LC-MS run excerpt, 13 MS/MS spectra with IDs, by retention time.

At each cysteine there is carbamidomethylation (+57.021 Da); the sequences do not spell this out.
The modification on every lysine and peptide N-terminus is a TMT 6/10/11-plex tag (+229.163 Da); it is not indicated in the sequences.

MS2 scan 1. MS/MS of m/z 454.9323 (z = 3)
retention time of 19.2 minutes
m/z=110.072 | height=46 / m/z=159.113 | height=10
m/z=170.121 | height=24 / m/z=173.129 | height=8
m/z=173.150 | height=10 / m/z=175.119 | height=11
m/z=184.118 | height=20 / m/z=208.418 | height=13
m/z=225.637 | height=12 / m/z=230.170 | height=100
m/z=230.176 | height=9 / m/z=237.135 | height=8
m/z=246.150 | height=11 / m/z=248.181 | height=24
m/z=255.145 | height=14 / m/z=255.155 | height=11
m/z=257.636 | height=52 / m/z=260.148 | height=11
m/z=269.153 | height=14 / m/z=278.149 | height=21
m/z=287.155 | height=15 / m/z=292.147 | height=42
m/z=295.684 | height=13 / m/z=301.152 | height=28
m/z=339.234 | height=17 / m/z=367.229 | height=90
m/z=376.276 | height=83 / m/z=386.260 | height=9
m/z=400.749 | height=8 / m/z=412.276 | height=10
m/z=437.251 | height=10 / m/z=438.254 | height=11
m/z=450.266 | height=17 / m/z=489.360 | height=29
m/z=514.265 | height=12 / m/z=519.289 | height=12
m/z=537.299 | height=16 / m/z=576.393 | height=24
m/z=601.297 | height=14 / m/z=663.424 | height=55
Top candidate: HM[Oxidation]SVSSIK
Probability correct: 0.99
What each peak is: intact tag (230.170) | b1 (367.229) | y1 (376.276) | y4 (663.424) | b2^2+ (257.636) | Imm-H (110.072) | b3-H2O^2+ (292.147) | y2 (489.360) | b3^2+ (301.152) | y3 (576.393) | b1^2+ (184.118) | a1 (339.234) | b2-CH4SO (450.266) | b3-CH4SO (537.299) | b3 (601.297) | b2 (514.265)

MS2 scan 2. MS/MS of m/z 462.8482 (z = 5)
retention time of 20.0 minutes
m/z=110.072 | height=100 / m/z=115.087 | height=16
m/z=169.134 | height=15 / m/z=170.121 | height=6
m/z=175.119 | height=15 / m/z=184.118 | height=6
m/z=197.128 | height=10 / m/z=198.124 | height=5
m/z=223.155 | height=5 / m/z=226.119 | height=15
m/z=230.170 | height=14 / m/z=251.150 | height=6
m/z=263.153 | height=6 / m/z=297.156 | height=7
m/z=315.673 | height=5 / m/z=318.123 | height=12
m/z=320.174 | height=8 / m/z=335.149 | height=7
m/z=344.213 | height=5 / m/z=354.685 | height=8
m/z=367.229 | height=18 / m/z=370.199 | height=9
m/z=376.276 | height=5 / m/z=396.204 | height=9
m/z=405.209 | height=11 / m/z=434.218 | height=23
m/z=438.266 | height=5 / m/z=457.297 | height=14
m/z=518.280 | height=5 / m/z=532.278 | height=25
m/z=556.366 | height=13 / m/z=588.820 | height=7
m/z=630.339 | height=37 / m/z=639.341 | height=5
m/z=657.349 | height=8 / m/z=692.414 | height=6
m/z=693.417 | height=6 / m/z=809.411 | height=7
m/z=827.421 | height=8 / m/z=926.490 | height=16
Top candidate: HASGGSTVHIHPQAAPVVCR
Probability correct: 0.99
What each peak is: Imm-H (110.072) | y5 (630.339) | b9^2+ (532.278) | y3 (434.218) | b1 (367.229) | b8 (926.490) | y1 (175.119) | internal-PQ (226.119) | internal-PV-CO (169.134) | intact tag (230.170) | y2-NH3 (318.123) | b7-H2O^2+ (405.209) | internal-PV (197.128) | b11^2+ (657.349) | b5^2+ (320.174) | b7 (827.421) | b6-H2O^2+ (354.685) | y2 (335.149) | b10^2+ (588.820) | b7-H2O (809.411) | internal-PQA (297.156) | b3^2+ (263.153) | internal-HI (251.150) | b1^2+ (184.118) | b5 (639.341) | y5^2+ (315.673) | b2 (438.266) | internal-PQ-CO (198.124) | internal-HI-CO (223.155)

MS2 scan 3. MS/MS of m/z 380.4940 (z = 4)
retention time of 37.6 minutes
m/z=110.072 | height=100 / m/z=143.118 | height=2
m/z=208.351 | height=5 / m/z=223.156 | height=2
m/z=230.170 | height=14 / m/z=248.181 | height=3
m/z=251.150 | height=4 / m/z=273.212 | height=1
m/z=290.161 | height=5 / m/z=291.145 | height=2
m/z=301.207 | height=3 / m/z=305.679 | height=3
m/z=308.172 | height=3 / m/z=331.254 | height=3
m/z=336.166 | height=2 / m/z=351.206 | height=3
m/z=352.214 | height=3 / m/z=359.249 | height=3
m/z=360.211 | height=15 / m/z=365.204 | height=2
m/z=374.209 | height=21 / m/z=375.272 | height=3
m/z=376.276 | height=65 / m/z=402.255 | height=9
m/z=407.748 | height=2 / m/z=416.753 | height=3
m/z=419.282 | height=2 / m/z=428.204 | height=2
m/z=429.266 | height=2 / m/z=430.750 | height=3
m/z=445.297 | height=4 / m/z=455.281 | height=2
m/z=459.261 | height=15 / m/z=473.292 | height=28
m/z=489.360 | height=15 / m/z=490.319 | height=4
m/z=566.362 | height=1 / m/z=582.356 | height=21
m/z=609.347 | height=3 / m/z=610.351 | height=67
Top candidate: ATAHHLGLLK
Probability correct: 0.99
What each peak is: Imm-H (110.072) | b4 (610.351) | y1 (376.276) | b3 (473.292) | a4 (582.356) | b5^2+ (374.209) | b7^2+ (459.261) | y2 (489.360) | intact tag (230.170) | b2 (402.255) | a3 (445.297) | internal-HL (251.150) | b1 (301.207) | b4^2+ (305.679) | b6^2+ (430.750) | y1-NH3 (359.249) | internal-HLG (308.172) | internal-HL-CO (223.156) | b5-H2O^2+ (365.204) | b3-H2O (455.281) | a1 (273.212)

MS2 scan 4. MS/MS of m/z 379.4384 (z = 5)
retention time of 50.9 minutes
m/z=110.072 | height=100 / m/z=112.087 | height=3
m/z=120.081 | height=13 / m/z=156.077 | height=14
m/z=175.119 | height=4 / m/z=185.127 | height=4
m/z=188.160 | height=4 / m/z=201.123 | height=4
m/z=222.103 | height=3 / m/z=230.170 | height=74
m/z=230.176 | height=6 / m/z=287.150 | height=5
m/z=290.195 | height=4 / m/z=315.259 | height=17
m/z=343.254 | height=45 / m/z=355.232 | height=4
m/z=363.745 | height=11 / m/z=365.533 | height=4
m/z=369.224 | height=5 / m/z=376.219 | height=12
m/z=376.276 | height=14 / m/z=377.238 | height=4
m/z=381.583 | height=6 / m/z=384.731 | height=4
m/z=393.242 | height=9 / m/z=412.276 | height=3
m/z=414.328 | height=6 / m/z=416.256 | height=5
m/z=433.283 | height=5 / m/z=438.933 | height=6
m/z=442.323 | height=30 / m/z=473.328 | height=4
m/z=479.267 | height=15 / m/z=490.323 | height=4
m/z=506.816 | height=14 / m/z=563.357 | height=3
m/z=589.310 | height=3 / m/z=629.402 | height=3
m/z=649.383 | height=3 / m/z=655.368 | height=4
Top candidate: LVHGDIFRPPRK
Probability correct: 0.98
What each peak is: Imm-H (110.072) | intact tag (230.170) | b1 (343.254) | b2 (442.323) | a1 (315.259) | y6-NH3^2+ (506.816) | y1 (376.276) | Imm-F (120.081) | b5^2+ (376.219) | y4^2+ (363.745) | a2 (414.328) | y7^3+ (381.583) | y9^3+ (438.933) | y5-NH3^2+ (433.283) | b3^2+ (290.195) | y4-NH3^2+ (355.232) | y9-NH3^2+ (649.383) | y7-NH3^2+ (563.357) | Imm-R-NH3 (112.087)

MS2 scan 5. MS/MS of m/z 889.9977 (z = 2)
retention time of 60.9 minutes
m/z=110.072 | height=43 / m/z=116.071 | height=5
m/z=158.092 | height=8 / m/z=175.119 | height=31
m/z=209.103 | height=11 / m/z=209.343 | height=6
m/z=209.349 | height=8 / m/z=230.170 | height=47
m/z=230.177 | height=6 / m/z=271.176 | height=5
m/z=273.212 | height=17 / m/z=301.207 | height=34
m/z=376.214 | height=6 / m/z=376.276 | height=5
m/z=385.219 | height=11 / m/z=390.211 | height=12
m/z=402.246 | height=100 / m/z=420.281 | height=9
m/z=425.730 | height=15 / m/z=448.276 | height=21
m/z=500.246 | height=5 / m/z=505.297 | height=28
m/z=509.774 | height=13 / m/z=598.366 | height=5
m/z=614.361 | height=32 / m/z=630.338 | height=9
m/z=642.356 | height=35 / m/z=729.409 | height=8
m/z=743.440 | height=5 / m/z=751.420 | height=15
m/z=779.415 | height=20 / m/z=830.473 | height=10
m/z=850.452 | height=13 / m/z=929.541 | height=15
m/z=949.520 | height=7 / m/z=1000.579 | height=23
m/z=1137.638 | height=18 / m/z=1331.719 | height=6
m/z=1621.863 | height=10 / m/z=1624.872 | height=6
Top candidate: AFGHHAVSLLDGGLR
Probability correct: 0.99
What each peak is: y4 (402.246) | intact tag (230.170) | Imm-H (110.072) | b4 (642.356) | b1 (301.207) | a4 (614.361) | y1 (175.119) | b3 (505.297) | y10 (1000.579) | b2 (448.276) | b5 (779.415) | y11 (1137.638) | a1 (273.212) | a5 (751.420) | y9 (929.541) | b6 (850.452) | b8-H2O^2+ (509.774) | internal-HA (209.103) | y4-NH3 (385.219) | y8 (830.473) | a2 (420.281) | y1-NH3 (158.092) | b7 (949.520) | y13 (1331.719) | y5-NH3 (500.246) | y2-NH3 (271.176) | y7 (743.440)

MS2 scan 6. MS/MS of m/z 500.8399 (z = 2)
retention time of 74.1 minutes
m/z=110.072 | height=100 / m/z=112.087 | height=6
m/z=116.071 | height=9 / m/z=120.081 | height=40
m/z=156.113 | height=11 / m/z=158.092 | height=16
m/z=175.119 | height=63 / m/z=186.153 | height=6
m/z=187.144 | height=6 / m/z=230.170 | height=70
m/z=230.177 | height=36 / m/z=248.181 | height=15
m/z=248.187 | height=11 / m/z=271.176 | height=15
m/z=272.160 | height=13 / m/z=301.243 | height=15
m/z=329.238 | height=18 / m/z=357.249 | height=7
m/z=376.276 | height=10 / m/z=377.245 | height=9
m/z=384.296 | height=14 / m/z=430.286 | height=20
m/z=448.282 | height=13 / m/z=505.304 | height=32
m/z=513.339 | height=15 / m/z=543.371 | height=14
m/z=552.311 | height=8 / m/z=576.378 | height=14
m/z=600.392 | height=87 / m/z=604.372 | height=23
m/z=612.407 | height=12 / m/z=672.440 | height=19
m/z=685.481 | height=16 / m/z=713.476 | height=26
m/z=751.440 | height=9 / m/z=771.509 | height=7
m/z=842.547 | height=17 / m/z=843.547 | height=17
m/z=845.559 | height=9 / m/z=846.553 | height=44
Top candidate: VTLGLIR
Probability correct: 0.99
What each peak is: b4 (600.392) | intact tag (230.170) | y1 (175.119) | b5 (713.476) | b2 (430.286) | y6 (672.440) | b1 (329.238) | y1-NH3 (158.092) | a5 (685.481) | a1 (301.243) | y2-NH3 (271.176) | b3 (543.371) | internal-TLG (272.160) | Imm-R-NH3 (112.087)

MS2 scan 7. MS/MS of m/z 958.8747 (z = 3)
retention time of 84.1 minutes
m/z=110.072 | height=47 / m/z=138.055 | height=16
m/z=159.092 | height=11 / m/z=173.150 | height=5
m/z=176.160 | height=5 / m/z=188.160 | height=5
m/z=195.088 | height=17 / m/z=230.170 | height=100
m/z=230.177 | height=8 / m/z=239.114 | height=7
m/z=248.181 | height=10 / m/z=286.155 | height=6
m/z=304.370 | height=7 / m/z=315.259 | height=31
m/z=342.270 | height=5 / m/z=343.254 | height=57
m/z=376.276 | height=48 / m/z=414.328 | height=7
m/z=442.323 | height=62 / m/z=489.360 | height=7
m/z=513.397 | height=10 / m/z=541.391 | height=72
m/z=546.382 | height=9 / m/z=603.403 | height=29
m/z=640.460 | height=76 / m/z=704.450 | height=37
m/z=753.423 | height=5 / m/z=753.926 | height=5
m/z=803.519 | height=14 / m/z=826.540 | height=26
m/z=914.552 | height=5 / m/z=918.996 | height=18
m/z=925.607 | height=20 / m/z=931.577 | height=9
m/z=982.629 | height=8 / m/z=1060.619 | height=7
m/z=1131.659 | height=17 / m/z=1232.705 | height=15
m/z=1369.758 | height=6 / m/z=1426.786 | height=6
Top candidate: IVVVWVGTNNHGHTAEQVTGGIK
Probability correct: 0.99
What each peak is: intact tag (230.170) | b4 (640.460) | b3 (541.391) | b2 (442.323) | b1 (343.254) | y1 (376.276) | Imm-H (110.072) | y5 (704.450) | a1 (315.259) | y4 (603.403) | b5 (826.540) | b6 (925.607) | y9 (1131.659) | internal-HG (195.088) | y10 (1232.705) | y6 (803.519) | Imm-W (159.092) | a3 (513.397) | y7 (931.577) | y3 (546.382) | b7 (982.629) | y2 (489.360) | a2 (414.328) | y8 (1060.619) | internal-HT (239.114) | y12 (1426.786) | internal-VW (286.155) | y11 (1369.758) | y7-NH3 (914.552) | b12^2+ iso1 (753.926) | b12^2+ (753.423)

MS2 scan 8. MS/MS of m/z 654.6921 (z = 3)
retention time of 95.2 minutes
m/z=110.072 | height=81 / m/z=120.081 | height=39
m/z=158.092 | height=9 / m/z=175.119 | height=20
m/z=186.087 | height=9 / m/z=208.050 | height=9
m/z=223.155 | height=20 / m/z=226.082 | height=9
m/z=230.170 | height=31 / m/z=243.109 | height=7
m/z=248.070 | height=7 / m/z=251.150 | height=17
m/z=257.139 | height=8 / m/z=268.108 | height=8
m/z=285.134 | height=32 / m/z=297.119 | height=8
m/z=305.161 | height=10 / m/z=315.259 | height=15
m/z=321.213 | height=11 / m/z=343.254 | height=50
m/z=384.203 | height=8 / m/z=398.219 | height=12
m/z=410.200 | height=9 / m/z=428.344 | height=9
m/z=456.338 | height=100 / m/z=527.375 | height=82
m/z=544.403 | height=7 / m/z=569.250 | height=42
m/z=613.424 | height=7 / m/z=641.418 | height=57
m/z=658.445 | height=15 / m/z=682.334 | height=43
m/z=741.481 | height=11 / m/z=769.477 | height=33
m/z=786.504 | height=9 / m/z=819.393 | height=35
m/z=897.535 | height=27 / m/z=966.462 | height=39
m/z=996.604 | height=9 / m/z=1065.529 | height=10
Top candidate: LLANQQVFHISCFR
Probability correct: 0.99
What each peak is: b2 (456.338) | b3 (527.375) | Imm-H (110.072) | b4 (641.418) | b1 (343.254) | y5 (682.334) | y4 (569.250) | Imm-F (120.081) | y7 (966.462) | y6 (819.393) | b5 (769.477) | internal-FH (285.134) | intact tag (230.170) | b6 (897.535) | internal-HI-CO (223.155) | y1 (175.119) | internal-HI (251.150) | a1 (315.259) | internal-FHI (398.219) | a5 (741.481) | y2-NH3 (305.161) | y8 (1065.529) | y6^2+ (410.200) | b7 (996.604) | y1-NH3 (158.092) | internal-AN (186.087) | a2 (428.344) | internal-FH-CO (257.139) | internal-VFH (384.203) | a4 (613.424) | internal-SC (248.070) | internal-NQ (243.109)

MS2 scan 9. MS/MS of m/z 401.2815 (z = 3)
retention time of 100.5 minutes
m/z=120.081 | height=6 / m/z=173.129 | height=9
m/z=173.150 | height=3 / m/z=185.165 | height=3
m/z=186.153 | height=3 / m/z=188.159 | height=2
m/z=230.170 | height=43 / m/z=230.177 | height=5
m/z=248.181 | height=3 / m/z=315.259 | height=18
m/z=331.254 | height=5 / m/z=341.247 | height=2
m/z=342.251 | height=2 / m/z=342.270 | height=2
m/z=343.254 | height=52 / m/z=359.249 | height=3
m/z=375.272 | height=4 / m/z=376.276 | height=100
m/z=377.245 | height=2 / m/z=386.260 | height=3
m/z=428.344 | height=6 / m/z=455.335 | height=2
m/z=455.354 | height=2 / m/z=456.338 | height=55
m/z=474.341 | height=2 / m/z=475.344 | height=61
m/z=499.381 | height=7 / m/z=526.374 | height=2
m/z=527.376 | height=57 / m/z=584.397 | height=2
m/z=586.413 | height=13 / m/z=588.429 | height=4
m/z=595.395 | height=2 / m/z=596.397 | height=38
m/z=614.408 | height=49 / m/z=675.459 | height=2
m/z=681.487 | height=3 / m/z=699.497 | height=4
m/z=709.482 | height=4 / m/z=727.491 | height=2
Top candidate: LLASLVK
Probability correct: 0.99
What each peak is: y1 (376.276) | y2 (475.344) | b3 (527.376) | b2 (456.338) | b1 (343.254) | b4 (614.408) | intact tag (230.170) | b4-H2O (596.397) | a1 (315.259) | a4 (586.413) | a3 (499.381) | a2 (428.344) | a5 (699.497) | y3 (588.429) | b5-H2O (709.482) | y1-NH3 (359.249) | b5 (727.491) | y4 (675.459)

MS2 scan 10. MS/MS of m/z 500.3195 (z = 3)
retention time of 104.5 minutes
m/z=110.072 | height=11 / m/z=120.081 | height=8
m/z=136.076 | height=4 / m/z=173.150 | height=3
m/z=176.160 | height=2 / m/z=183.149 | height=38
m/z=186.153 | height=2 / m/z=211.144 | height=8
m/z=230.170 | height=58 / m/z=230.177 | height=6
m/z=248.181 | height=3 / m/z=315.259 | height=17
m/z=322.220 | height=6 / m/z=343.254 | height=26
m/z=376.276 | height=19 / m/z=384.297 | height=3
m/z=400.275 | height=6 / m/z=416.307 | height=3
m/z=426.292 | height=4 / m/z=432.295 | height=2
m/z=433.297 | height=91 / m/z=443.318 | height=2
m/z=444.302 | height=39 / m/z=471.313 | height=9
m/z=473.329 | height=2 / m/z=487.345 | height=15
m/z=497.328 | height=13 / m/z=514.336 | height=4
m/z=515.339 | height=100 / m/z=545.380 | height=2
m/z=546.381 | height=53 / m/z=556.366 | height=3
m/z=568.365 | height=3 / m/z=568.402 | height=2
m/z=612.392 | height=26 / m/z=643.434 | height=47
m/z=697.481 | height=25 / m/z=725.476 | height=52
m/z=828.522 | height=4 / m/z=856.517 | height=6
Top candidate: ITAPLMPLGK
Probability correct: 0.99
What each peak is: b3 (515.339) | y2 (433.297) | intact tag (230.170) | y3 (546.381) | b5 (725.476) | y4 (643.434) | b2 (444.302) | internal-PL-CO (183.149) | b1 (343.254) | b4 (612.392) | a5 (697.481) | y1 (376.276) | a1 (315.259) | a3 (487.345) | b3-H2O (497.328) | internal-PL (211.144) | b6 (856.517) | y4^2+ (322.220) | b2-H2O (426.292) | a6 (828.522) | a2 (416.307)

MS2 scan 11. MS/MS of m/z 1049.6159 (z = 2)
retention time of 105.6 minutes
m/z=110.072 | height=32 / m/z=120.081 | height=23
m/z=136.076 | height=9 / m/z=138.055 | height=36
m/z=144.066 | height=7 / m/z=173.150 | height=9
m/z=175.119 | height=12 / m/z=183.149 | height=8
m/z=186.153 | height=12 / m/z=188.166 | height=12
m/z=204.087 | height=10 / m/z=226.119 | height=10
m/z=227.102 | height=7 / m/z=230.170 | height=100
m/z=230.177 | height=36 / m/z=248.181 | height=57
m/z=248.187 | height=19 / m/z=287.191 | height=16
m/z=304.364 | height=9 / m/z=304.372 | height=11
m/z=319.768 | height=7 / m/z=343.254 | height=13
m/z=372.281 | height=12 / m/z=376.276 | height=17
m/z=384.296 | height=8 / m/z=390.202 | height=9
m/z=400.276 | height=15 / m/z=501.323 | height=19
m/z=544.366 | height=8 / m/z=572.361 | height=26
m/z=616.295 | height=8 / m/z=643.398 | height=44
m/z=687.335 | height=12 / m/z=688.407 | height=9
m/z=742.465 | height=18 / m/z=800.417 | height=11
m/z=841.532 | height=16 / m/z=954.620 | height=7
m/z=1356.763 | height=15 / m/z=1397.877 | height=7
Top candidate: GITAAVVINGSVANVGGTLR
Probability correct: 0.90
What each peak is: intact tag (230.170) | b5 (643.398) | b4 (572.361) | b3 (501.323) | b6 (742.465) | b7 (841.532) | b1 (287.191) | b2 (400.276) | y14 (1356.763) | a2 (372.281) | y1 (175.119) | a4 (544.366) | b8 (954.620)

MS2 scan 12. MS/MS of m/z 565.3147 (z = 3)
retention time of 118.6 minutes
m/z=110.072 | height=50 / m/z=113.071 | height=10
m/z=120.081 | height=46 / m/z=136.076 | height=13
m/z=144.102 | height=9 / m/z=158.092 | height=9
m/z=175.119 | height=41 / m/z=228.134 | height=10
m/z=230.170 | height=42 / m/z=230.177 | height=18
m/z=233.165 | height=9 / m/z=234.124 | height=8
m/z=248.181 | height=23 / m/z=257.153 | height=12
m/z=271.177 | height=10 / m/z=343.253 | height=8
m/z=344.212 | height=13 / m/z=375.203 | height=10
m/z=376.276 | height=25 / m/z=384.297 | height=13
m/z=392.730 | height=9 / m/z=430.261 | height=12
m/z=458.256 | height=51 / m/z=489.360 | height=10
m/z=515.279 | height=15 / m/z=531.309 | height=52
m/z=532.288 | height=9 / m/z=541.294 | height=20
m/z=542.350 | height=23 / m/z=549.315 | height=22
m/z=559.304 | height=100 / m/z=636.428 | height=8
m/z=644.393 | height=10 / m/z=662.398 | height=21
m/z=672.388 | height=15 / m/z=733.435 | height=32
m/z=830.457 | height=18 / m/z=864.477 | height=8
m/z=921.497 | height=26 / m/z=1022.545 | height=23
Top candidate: GGNTLTGMALNFIR
Probability correct: 0.99
What each peak is: b4 (559.304) | a4 (531.309) | b3 (458.256) | Imm-F (120.081) | intact tag (230.170) | y1 (175.119) | y6 (733.435) | y8 (921.497) | y9 (1022.545) | y4 (549.315) | y5 (662.398) | b4-H2O (541.294) | b7 (830.457) | b5 (672.388) | b2 (344.212) | a3 (430.261) | a5 (644.393) | y2-NH3 (271.177) | internal-LN (228.134) | internal-LNF (375.203) | y4-NH3 (532.288) | y1-NH3 (158.092) | y7 (864.477)

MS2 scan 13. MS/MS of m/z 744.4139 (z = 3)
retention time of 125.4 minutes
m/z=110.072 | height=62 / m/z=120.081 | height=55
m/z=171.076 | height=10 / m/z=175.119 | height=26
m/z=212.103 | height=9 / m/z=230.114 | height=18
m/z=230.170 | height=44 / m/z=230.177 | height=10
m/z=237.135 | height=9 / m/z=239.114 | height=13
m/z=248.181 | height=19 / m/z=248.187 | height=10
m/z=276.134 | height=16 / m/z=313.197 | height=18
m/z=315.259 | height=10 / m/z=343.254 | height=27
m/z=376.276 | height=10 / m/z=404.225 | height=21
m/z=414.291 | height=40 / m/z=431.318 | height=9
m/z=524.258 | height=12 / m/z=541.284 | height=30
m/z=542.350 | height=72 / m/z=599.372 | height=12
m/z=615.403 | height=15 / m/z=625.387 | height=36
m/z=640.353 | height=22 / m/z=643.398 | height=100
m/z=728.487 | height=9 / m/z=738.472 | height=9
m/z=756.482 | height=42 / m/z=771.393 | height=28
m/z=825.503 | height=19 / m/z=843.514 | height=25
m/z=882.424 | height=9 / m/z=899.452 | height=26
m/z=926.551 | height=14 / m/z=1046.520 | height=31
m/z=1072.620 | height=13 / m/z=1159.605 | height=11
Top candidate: LAQTLSTQLFQMVHTQR
Probability correct: 0.99
What each peak is: b4 (643.398) | b3 (542.350) | Imm-H (110.072) | Imm-F (120.081) | intact tag (230.170) | b5 (756.482) | b2 (414.291) | b4-H2O (625.387) | y8 (1046.520) | y4 (541.284) | y6 (771.393) | b1 (343.254) | y1 (175.119) | y7 (899.452) | b6 (843.514) | y5 (640.353) | y3 (404.225) | b6-H2O (825.503) | internal-QT (230.114) | internal-FQ (276.134) | a4 (615.403) | b7-H2O (926.551) | b8 (1072.620) | internal-HT (239.114) | y4-NH3 (524.258) | y9 (1159.605) | a1 (315.259) | a5 (728.487) | b5-H2O (738.472) | y7-NH3 (882.424) | internal-VH (237.135) | internal-QT-H2O (212.103)

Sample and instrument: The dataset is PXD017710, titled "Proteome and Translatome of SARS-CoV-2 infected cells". The material is from Homo sapiens. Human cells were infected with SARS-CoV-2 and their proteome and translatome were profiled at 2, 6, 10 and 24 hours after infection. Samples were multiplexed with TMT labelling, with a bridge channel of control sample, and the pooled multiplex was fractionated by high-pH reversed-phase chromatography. Sample details: run type: fraction series; material: cells; fraction: 8. The digest was prepared with trypsin. Mass spectrometer Q Exactive HF, fragmentation HCD.